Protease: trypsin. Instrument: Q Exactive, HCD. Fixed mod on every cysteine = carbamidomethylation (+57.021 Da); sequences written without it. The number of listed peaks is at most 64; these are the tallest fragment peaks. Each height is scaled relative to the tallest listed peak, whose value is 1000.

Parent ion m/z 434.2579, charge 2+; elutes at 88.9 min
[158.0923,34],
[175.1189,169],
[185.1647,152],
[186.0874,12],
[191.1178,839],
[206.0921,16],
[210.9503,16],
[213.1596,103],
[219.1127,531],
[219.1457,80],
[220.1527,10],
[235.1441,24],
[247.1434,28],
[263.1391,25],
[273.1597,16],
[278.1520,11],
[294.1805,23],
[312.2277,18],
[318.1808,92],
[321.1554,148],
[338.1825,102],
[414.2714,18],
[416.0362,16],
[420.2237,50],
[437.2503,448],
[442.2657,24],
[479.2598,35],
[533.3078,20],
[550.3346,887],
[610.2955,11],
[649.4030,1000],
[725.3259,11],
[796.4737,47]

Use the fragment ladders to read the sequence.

For the precursor at m/z 434.2579 in charge state 2+, the neutral mass is 866.501 Da.

y series (read from the C-terminus; start 19.018, water plus a proton):
y1 175.1189: +156.1011 = R
y2 338.1825: +163.0636 = Y
y3 437.2503: +99.0678 = V
y4 550.3346: +113.0843 = L/I
y5 649.4030: +99.0684 = V
y6 796.4737: +147.0707 = F
From: last y ion; to: whole peptide (MH+); difference: 71.03 = A

Here is the b series, read from the N-terminus and starting from a proton (1.007):
b2 219.1127: +218.1054 = a gap that may be A + F (this step gives no order)
b3 318.1808: +99.0681 = V

The peptide matched here is AFVIVYR; its mass is calculated as 866.501 Da. Telling L from I takes more than these masses.

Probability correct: 0.99
Annotation:
649.4030,y5
550.3346,y4
191.1178,a2
219.1127,b2
437.2503,y3
175.1189,y1
185.1647,VI-CO internal
321.1554,y2-NH3
213.1596,VI internal
338.1825,y2
318.1808,b3
420.2237,y3-NH3
796.4737,y6
158.0923,y1-NH3
247.1434,FV internal
263.1391,VY internal
235.1441,VY-CO internal
533.3078,y4-NH3
312.2277,VIV internal